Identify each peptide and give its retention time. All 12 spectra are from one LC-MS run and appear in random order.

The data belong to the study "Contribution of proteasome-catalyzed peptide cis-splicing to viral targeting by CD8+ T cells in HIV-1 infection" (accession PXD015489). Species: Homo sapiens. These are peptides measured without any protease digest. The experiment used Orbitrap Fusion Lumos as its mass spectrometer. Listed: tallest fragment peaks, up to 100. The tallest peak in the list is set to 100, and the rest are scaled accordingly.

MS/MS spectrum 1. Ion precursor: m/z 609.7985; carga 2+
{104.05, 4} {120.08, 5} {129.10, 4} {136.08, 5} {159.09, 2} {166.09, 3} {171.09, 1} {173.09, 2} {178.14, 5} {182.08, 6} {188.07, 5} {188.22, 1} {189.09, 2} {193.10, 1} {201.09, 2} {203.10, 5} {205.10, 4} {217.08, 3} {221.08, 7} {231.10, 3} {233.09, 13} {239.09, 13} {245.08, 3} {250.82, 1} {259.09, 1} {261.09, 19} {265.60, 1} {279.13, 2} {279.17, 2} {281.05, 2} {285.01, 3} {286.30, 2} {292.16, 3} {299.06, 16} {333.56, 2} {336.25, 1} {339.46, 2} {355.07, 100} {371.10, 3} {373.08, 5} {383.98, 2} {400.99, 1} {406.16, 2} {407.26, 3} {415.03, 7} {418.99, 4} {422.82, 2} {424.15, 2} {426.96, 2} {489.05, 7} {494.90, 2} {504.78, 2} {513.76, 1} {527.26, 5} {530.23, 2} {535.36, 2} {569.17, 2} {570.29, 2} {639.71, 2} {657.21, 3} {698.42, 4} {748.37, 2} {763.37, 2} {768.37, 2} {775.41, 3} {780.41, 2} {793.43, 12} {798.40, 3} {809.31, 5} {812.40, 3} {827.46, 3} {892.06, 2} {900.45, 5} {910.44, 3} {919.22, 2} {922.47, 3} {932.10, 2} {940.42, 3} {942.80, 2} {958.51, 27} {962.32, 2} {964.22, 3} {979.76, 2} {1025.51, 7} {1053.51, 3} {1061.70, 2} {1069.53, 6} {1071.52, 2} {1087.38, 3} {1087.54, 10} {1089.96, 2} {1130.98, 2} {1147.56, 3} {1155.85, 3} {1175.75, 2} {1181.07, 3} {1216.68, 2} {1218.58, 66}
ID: MEMEYKKLF
Estimated probability: 0.99
Identified fragments: y1+ +F 166.09 | y2+ +L 279.17 | y3+ +K 407.26 | y4+ +K 535.36 | y5+ +Y 698.42 | y6+ +E 827.46 | y7+ +M 958.51 | y8+ +E 1087.54 | b2+ +ME 261.09 | b7+ 940.42 | b8+ +L 1053.51 | b8++ 527.26 | y8-H2O+ 1069.53 | a2+ 233.09 | a8+ 1025.51 | p+ 1218.58 | internal-MEY 424.15 | imm. M 104.05 | imm. F 120.08 | imm. Y 136.08
RT (min): 48.8

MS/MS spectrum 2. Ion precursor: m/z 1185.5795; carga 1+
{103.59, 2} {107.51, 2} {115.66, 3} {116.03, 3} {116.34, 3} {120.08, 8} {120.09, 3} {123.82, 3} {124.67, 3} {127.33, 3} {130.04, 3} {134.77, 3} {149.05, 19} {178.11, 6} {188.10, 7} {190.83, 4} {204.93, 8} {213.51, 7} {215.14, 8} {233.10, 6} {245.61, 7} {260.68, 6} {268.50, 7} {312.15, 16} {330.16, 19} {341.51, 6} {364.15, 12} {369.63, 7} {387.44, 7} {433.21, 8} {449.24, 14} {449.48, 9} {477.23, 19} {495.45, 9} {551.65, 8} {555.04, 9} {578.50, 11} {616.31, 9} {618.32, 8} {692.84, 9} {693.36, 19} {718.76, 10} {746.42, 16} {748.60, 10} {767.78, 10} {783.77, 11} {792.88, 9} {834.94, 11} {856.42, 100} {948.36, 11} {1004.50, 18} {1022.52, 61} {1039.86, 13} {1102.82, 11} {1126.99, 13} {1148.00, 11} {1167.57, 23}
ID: LTDFIREEY
Estimated probability: 0.99
Identified fragments: y6+ 856.42 | b2+ +LT 215.14 | b3+ +D 330.16 | b4+ +F 477.23 | b6+ +IR 746.42 | b8+ +EE 1004.50 | a4+ 449.24 | p-H2O+ 1167.57 | internal-TDF 364.15 | imm. F 120.08
RT (min): 51.9

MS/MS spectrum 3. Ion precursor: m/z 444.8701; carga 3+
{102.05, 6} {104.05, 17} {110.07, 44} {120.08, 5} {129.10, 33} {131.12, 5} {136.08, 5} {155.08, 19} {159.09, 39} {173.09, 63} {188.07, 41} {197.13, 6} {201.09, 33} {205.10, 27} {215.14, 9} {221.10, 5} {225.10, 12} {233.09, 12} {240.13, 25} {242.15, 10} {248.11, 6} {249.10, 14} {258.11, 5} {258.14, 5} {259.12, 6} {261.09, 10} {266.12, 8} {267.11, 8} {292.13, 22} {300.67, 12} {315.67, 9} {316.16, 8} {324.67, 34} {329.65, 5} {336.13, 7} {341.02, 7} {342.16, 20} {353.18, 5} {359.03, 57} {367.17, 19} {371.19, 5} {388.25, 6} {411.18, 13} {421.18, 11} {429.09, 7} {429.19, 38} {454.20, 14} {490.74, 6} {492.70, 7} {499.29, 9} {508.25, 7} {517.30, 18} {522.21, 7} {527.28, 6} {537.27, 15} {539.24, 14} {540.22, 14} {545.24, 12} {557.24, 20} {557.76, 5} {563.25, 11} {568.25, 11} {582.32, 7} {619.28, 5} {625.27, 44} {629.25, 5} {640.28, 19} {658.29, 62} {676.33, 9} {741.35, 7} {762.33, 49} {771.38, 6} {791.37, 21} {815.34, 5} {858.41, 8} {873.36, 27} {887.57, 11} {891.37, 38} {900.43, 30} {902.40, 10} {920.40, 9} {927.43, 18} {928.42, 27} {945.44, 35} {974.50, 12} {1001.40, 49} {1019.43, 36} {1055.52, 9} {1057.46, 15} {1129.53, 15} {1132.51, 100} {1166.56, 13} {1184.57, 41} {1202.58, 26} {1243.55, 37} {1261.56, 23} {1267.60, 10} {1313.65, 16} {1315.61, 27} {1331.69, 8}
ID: AEIQEHGPEHW
Estimated probability: 0.99
Identified fragments: y1+ +W 205.10 | y2+ +H 342.16 | y4+ +PE 568.25 | y5+ +G 625.27 | y6+ +H 762.33 | y7+ +E 891.37 | y8+ +Q 1019.43 | y9+ +I 1132.51 | y10+ +E 1261.56 | b2+ +AE 201.09 | y7-H2O+ 873.36 | y9-H2O++ 557.76 | y10-H2O+ 1243.55 | a2+ 173.09 | internal-EIQ-H2O 353.18 | internal-EIQ 371.19 | internal-EHGP 421.18 | internal-IQEH 508.25 | imm. E 102.05 | imm. H 110.07 | imm. W 159.09
Probable co-eluting peptide: MEKSSLTQHSW/3 at m/z 445.21, with b2+ 261.09 | y2+ 292.13 | y3+ 429.19 | y4+ 557.24 | b5+ 563.25 | y5+ 658.29 | b6+ 676.33 | y6+ 771.38 | y7+ 858.41 | y8+ 945.44 | b10+ 1129.53 | y10+ 1202.58
RT (min): 30.9

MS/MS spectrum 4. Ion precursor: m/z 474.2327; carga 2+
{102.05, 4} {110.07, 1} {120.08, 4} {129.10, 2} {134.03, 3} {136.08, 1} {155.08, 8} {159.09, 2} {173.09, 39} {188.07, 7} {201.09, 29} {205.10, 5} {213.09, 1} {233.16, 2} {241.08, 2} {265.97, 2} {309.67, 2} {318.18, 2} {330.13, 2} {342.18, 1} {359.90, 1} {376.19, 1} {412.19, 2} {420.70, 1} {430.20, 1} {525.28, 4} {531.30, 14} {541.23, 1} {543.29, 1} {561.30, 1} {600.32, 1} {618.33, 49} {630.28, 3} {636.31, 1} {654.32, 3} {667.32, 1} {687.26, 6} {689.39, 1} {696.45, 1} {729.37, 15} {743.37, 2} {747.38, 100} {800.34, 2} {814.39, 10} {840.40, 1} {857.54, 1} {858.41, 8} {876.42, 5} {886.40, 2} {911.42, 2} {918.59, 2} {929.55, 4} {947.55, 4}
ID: AEESGRLW
Estimated probability: 0.99
Identified fragments: y1+ +W 205.10 | y2+ +L 318.18 | y4+ +GR 531.30 | y5+ +S 618.33 | y5++ 309.67 | y6+ +E 747.38 | y7+ +E 876.42 | b2+ +AE 201.09 | b3+ +E 330.13 | b6+ +SGR 630.28 | b7+ +L 743.37 | y5-H2O+ 600.32 | y6-H2O+ 729.37 | y7-H2O+ 858.41 | y7-NH3++ 430.20 | a2+ 173.09 | imm. E 102.05 | imm. W 159.09
RT (min): 38.8

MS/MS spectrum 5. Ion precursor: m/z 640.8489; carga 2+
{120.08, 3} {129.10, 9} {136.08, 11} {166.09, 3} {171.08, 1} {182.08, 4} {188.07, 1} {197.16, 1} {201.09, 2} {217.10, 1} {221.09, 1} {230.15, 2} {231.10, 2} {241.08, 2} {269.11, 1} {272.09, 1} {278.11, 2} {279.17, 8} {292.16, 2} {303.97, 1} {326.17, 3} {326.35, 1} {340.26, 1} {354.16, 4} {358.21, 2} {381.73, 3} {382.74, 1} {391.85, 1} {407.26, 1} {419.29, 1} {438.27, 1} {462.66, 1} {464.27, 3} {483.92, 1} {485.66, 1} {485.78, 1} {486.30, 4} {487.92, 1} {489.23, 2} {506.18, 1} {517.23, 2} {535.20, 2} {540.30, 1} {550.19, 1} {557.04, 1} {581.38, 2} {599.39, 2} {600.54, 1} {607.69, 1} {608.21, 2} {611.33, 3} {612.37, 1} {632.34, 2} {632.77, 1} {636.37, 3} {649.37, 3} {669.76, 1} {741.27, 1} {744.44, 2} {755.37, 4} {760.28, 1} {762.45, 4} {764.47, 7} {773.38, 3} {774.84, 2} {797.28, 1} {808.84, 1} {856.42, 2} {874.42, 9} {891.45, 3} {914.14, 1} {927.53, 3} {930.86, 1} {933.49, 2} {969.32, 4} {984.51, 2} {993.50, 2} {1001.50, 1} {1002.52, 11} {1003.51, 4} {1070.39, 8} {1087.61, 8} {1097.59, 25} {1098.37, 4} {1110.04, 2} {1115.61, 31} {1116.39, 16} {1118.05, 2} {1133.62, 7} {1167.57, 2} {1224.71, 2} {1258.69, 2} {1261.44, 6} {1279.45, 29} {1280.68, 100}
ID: [-17.0265]-QEIYKQTKLF
Estimated probability: 0.99
Identified fragments: y1+ +F 166.09 | y2+ +L 279.17 | y3+ +K 407.26 | y5+ +QT 636.37 | y6+ +K 764.47 | y6++ 382.74 | y7+ +Y 927.53 | y7++ 464.27 | b2+ +[-17.0265]-QE 241.08 | b3+ +I 354.16 | b4+ +Y 517.23 | b6+ +KQ 773.38 | b7+ +T 874.42 | b8+ +K 1002.52 | b9+ +L 1115.61 | b6-H2O+ 755.37 | b7-H2O+ 856.42 | b8-H2O+ 984.51 | b9-H2O+ 1097.59 | a3+ 326.17 | a4+ 489.23 | a9+ 1087.61 | p-NH3++ 632.34 | p+ 1280.68 | internal-KQT 358.21 | internal-KQTK 486.30 | imm. F 120.08 | imm. Y 136.08
RT (min): 55.7

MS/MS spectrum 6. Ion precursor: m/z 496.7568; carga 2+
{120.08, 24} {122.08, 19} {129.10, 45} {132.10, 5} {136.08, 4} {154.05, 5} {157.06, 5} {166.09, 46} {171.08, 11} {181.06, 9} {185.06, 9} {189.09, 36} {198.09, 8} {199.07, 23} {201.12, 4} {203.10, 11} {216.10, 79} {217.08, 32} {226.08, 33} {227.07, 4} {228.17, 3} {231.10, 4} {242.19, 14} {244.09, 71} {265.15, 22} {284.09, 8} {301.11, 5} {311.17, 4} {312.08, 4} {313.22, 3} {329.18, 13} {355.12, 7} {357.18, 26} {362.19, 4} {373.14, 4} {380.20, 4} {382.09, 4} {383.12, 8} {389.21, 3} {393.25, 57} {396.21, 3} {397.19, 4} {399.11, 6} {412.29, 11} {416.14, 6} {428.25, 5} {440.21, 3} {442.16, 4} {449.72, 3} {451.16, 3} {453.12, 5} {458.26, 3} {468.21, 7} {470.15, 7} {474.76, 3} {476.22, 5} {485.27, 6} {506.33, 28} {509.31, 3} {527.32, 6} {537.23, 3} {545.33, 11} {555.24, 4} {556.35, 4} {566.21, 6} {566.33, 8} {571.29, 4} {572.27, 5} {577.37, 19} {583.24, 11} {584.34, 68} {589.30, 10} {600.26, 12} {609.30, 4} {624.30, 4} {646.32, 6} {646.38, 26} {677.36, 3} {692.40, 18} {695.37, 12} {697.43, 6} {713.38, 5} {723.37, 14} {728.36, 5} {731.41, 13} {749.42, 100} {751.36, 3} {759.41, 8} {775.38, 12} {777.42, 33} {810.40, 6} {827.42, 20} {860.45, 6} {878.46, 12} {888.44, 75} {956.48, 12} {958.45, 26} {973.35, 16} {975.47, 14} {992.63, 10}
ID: NEGDAIKVF
Estimated probability: 0.99
Identified fragments: y1+ +F 166.09 | y2+ +V 265.15 | y3+ +K 393.25 | y4+ +I 506.33 | y5+ +A 577.37 | y6+ +D 692.40 | y7+ +G 749.42 | y8+ +E 878.46 | b2+ +NE 244.09 | b3+ +G 301.11 | b4+ +D 416.14 | b6+ +AI 600.26 | b7+ +K 728.36 | b8+ +V 827.42 | y7-H2O+ 731.41 | y8-H2O+ 860.45 | b2-H2O+ 226.08 | b2-NH3+ 227.07 | b3-NH3+ 284.09 | b4-NH3+ 399.11 | b5-NH3+ 470.15 | b6-NH3+ 583.24 | b8-NH3+ 810.40 | a2+ 216.10 | a6+ 572.27 | internal-KV 228.17 | internal-IK 242.19 | internal-AIK 313.22 | internal-GDAI 357.18 | internal-EGDA 373.14 | internal-AIKV 412.29 | internal-DAIK 428.25 | imm. F 120.08
RT (min): 48.0

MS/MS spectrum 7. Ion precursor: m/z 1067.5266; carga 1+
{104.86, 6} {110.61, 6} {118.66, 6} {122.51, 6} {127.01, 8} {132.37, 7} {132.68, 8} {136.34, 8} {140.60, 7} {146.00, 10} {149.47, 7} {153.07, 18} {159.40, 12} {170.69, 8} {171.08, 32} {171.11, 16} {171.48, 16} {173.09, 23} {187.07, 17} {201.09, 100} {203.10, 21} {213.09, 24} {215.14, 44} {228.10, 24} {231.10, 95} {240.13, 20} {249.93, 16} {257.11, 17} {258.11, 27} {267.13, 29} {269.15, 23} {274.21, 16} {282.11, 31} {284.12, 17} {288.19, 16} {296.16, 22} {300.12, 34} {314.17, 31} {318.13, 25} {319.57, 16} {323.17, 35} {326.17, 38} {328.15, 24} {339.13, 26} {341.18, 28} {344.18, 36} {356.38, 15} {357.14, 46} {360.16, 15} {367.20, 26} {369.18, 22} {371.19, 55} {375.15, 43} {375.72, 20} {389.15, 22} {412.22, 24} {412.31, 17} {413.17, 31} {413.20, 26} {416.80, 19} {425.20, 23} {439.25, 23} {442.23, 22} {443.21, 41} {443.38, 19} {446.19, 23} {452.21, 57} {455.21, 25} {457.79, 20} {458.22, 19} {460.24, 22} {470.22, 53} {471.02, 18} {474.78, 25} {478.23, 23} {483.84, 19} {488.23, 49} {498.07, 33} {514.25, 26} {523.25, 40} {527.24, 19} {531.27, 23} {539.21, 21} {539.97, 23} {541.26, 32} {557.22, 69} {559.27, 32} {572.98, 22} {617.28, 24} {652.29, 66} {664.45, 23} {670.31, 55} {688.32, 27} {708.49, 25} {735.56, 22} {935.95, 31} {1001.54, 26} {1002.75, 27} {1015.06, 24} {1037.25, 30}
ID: AEIGSTEITF
Estimated probability: 0.99
Identified fragments: y2+ +TF 267.13 | b2+ +AE 201.09 | b3+ +I 314.17 | b4+ +G 371.19 | b5+ +S 458.22 | b6+ +T 559.27 | b7+ +E 688.32 | b6-H2O+ 541.26 | b7-H2O+ 670.31 | a2+ 173.09 | a6+ 531.27
RT (min): 68.2

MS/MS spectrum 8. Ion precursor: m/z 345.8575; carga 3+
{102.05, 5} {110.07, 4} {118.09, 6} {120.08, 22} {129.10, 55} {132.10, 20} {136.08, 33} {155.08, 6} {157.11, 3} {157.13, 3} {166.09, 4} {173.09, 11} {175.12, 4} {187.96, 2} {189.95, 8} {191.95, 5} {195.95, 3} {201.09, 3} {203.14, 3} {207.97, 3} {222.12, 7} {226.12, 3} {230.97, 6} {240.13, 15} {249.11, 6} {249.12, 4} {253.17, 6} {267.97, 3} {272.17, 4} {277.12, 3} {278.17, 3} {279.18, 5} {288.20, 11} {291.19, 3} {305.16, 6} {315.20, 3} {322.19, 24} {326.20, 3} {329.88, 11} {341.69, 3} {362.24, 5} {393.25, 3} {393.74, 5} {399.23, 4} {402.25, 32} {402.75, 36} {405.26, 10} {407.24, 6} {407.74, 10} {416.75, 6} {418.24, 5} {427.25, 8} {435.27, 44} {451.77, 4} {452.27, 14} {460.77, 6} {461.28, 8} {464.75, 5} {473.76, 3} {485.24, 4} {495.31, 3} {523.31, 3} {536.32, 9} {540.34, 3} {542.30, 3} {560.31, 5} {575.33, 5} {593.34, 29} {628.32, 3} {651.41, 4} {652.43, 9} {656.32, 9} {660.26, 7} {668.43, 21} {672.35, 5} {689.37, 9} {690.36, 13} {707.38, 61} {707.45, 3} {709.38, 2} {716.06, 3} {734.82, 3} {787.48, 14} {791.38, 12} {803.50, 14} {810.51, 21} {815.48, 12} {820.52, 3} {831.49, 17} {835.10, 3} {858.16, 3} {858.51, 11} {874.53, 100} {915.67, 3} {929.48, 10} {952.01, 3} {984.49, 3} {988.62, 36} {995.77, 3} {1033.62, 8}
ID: AEKNGTIRF
Estimated probability: 0.99
Identified fragments: y1+ +F 166.09 | y2+ +R 322.19 | y3+ +I 435.27 | y4+ +T 536.32 | y5+ +G 593.34 | y6+ +N 707.38 | y7++ +K 418.24 | b2+ +AE 201.09 | y2-NH3+ 305.16 | y5-H2O+ 575.33 | y6-H2O+ 689.37 | y6-NH3+ 690.36 | y8-H2O++ 473.76 | a2+ 173.09 | imm. E 102.05 | imm. F 120.08
RT (min): 28.7

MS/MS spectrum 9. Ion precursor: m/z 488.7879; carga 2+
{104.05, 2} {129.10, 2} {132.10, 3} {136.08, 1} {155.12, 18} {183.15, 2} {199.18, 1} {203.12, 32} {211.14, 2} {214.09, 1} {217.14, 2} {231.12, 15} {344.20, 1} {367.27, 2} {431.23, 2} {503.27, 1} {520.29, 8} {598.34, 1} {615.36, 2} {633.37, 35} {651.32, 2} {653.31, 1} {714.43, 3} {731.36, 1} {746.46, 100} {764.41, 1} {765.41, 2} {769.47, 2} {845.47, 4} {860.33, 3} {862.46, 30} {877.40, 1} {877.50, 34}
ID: VMIIRTML
Estimated probability: 0.99
Identified fragments: y1+ +L 132.10 | y4+ +RTM 520.29 | y5+ +I 633.37 | y6+ +I 746.46 | y7+ +M 877.50 | b2+ +VM 231.12 | b3+ +I 344.20 | b6+ +IRT 714.43 | b7+ +M 845.47 | y4-NH3+ 503.27 | y5-H2O+ 615.36 | a2+ 203.12 | imm. M 104.05
RT (min): 60.1

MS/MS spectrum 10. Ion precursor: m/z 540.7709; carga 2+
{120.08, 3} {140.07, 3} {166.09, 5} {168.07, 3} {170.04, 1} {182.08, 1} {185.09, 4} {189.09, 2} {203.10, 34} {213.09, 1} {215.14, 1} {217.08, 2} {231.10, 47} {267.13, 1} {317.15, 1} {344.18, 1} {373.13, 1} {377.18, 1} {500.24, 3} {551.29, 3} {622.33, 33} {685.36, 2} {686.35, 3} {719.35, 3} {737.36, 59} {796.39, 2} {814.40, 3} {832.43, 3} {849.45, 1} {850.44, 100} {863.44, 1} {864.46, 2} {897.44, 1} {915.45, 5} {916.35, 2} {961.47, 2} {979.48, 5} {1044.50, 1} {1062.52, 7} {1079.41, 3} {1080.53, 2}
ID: TEIDARAGTF
Estimated probability: 0.99
Identified fragments: y1+ +F 166.09 | y2+ +T 267.13 | y5+ +RAG 551.29 | y6+ +A 622.33 | y7+ +D 737.36 | y8+ +I 850.44 | y9+ +E 979.48 | b2+ +TE 231.10 | b3+ +I 344.18 | b6+ +DAR 686.35 | b8+ +AG 814.40 | b9+ +T 915.45 | y4-H2O+ 377.18 | y7-H2O+ 719.35 | y8-H2O+ 832.43 | y9-H2O+ 961.47 | b2-H2O+ 213.09 | b8-H2O+ 796.39 | b9-H2O+ 897.44 | a2+ 203.10 | p+ 1080.53 | imm. F 120.08
RT (min): 38.0

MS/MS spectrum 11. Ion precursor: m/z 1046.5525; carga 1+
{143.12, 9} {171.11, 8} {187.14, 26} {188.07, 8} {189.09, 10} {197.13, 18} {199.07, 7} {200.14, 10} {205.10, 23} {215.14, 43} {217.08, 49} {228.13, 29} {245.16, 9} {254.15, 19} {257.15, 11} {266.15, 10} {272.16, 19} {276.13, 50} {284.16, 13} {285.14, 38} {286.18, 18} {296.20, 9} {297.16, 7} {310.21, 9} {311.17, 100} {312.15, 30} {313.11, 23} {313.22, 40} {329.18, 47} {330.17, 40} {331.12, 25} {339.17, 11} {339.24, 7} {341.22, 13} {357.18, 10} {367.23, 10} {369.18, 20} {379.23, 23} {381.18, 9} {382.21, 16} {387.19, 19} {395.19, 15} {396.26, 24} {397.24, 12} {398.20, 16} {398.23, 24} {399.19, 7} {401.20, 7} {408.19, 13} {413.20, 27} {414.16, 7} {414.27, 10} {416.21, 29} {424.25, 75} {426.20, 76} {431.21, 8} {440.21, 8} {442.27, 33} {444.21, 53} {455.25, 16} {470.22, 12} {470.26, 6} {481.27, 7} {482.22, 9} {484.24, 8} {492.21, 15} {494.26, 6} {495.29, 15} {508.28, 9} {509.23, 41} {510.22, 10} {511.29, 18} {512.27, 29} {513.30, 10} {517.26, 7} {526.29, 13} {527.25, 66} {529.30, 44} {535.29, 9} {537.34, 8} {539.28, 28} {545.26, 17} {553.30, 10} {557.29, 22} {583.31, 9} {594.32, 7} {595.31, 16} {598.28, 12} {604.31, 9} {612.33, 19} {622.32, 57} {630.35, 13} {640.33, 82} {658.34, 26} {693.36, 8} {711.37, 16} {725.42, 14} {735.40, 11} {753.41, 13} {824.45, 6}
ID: SEIGGITIAW
Estimated probability: 0.99
Identified fragments: y1+ +W 205.10 | y2+ +A 276.13 | b2+ +SE 217.08 | b3+ +I 330.17 | b4+ +G 387.19 | b5+ +G 444.21 | b6+ +I 557.29 | b7+ +T 658.34 | b5-H2O+ 426.20 | b6-H2O+ 539.28 | b7-H2O+ 640.33 | b8-H2O+ 753.41 | b9-H2O+ 824.45 | a2+ 189.09 | a5+ 416.21 | a6+ 529.30 | a7+ 630.35 | internal-IGG 228.13 | internal-GIT-H2O 254.15 | internal-GIT 272.16 | internal-TIA 286.18 | internal-GGIT 329.18 | internal-IGGI 341.22 | internal-EIGG 357.18
RT (min): 84.7

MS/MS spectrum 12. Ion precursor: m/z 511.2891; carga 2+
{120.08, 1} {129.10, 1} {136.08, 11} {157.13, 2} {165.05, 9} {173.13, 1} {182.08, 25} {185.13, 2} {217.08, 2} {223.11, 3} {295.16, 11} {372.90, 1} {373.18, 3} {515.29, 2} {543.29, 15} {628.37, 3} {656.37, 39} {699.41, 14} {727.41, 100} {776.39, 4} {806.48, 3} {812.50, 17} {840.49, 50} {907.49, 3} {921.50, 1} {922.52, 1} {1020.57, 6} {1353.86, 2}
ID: RTDGILALY
Estimated probability: 0.99
Identified fragments: y1+ +Y 182.08 | y2+ +L 295.16 | b3+ +RTD 373.18 | b5+ +GI 543.29 | b6+ +L 656.37 | b7+ +A 727.41 | b8+ +L 840.49 | a5+ 515.29 | a6+ 628.37 | a7+ 699.41 | a8+ 812.50 | internal-LA-CO 157.13 | internal-LA 185.13 | internal-TD 217.08 | imm. Y 136.08
RT (min): 61.0